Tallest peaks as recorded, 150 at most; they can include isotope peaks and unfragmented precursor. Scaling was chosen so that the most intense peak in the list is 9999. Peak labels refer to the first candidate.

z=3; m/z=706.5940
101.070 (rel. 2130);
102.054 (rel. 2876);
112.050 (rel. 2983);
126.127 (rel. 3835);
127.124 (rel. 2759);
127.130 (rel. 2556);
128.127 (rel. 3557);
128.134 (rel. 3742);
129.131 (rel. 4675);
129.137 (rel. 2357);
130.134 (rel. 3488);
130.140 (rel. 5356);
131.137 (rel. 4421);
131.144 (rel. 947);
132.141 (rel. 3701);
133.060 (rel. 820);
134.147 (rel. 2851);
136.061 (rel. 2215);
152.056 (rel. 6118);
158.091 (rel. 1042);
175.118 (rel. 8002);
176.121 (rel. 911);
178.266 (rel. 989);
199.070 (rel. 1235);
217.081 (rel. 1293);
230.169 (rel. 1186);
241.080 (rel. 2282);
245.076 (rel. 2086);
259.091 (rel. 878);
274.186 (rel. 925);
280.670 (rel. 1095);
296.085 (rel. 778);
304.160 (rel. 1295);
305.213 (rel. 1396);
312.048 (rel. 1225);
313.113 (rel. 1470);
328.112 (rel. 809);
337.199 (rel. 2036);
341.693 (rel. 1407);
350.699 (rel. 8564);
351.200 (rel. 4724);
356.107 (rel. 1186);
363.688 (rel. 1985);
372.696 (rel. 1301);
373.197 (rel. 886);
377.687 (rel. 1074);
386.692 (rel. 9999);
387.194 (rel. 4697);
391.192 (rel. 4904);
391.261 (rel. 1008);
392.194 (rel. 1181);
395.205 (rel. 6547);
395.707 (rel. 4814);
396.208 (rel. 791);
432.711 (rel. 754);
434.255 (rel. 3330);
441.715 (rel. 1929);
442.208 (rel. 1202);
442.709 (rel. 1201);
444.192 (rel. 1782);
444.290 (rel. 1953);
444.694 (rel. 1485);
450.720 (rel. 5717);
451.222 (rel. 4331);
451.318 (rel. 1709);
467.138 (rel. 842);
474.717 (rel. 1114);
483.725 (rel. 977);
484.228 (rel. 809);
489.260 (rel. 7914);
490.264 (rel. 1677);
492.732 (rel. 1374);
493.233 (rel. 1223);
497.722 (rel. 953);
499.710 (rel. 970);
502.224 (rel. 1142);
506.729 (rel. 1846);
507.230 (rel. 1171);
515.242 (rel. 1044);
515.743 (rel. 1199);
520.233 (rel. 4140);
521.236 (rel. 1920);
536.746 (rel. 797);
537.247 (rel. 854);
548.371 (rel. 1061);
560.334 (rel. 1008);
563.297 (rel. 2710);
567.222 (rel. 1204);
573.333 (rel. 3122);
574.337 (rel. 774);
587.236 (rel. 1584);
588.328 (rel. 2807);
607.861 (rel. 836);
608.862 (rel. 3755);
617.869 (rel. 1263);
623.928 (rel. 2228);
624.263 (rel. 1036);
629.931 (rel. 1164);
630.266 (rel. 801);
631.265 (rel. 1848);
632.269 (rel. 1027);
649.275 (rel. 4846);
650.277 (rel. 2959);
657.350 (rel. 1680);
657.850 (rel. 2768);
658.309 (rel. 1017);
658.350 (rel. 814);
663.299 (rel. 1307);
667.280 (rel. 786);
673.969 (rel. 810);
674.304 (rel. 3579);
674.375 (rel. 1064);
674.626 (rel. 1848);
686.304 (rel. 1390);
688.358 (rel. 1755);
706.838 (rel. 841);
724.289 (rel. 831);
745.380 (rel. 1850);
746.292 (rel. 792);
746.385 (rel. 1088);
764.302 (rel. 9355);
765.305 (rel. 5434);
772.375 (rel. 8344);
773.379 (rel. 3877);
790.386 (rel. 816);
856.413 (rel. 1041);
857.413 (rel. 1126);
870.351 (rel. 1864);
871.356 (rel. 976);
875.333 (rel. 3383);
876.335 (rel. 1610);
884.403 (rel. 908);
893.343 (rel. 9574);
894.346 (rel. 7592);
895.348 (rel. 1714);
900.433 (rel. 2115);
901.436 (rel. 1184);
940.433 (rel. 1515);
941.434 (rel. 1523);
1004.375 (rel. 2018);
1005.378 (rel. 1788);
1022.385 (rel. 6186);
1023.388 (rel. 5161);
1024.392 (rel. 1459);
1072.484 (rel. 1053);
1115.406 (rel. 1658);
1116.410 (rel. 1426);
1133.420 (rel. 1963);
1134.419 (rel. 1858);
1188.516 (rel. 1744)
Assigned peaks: 175.118 (y1+) | 304.160 (y2+) | 391.192 (y3+) | 520.233 (y4+) | 649.275 (y5+) | 764.302 (y6+) | 893.343 (y7+) | 1022.385 (y8+) | 587.236 (b2+) | 686.304 (b3+) | 158.091 (y1-NH3+) | 502.224 (y4-H2O+) | 631.265 (y5-H2O+) | 746.292 (y6-H2O+) | 875.333 (y7-H2O+) | 1004.375 (y8-H2O+) | 1133.420 (y9-NH3+) | 489.260 (b2-H3PO4+) | 588.328 (b3-H3PO4+) | 870.351 (b5-H3PO4+) | 658.309 (a3+) | 101.070 (Imm-Q) | 102.054 (Imm-E) | 305.213 (whole tag) | 126.127 (reporter) | 127.124 (reporter) | 127.130 (reporter) | 128.127 (reporter) | 128.134 (reporter) | 129.131 (reporter) | 129.137 (reporter) | 130.134 (reporter) | 130.140 (reporter) | 131.137 (reporter) | 131.144 (reporter) | 132.141 (reporter) | 134.147 (reporter) | 176.121 (y1+ M+1) | 392.194 (y3+ M+1) | 490.264 (b2-H3PO4+ M+1) | 521.236 (y4+ M+1) | 632.269 (y5-H2O+ M+1) | 650.277 (y5+ M+1) | 765.305 (y6+ M+1) | 871.356 (b5-H3PO4+ M+1) | 876.335 (y7-H2O+ M+1) | 894.346 (y7+ M+1) | 895.348 (y7+ M+2) | 1005.378 (y8-H2O+ M+1) | 1023.388 (y8+ M+1) | 1024.392 (y8+ M+2) | 1134.419 (y9-NH3+ M+1)
Interpretation: [TMTpro]-S[Phospho]DVS[Phospho]DQEEDEESER [confident, 98%]
Mods: a TMTpro tag on the N-terminus, phosphorylation on S1 and phosphorylation on S4
Matched intensity: 46%
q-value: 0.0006
Order not shown by the fragments: S1-D2, S4-Q6

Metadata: TMT-labelled peptides enriched for phosphopeptides (pS/pT/pY), fractionated, analysed by LC-MS with a 180 min gradient. Recorded for this sample: fraction: 1. Proteins were cut into peptides with trypsin. Fragmentation: HCD.